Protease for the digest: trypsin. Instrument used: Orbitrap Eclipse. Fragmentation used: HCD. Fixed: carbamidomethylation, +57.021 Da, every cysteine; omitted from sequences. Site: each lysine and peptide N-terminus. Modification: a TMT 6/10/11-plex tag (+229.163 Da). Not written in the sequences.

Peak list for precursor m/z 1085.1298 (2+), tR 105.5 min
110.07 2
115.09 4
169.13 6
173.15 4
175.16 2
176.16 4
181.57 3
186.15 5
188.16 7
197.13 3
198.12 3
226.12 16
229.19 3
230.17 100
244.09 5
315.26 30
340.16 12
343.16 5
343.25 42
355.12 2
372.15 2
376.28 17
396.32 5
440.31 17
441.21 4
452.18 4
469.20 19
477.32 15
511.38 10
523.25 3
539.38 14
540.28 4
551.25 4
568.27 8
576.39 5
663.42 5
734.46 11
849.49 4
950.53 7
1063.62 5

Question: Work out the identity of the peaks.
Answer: int PV-CO 169.13 | int PV 197.13 | int PQ-CO 198.12 | int PQ 226.12 | whole tag 230.17 | int NE 244.09 | a1+ 315.26 | int PQN 340.16 | int NEV 343.16 | b1+ 343.25 | int QNE 372.15 | y1+ 376.28 | b2+ 440.31 | int PQNE 469.20 | y2+ 477.32 | a3+ 511.38 | b3+ 539.38 | int PQNEV 568.27 | y3+ 576.39 | y4+ 663.42 | y5+ 734.46 | y6+ 849.49 | y7+ 950.53 | y8+ 1063.62

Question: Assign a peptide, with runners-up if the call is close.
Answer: LPVPQNEVITDASVTK [confident, 99%]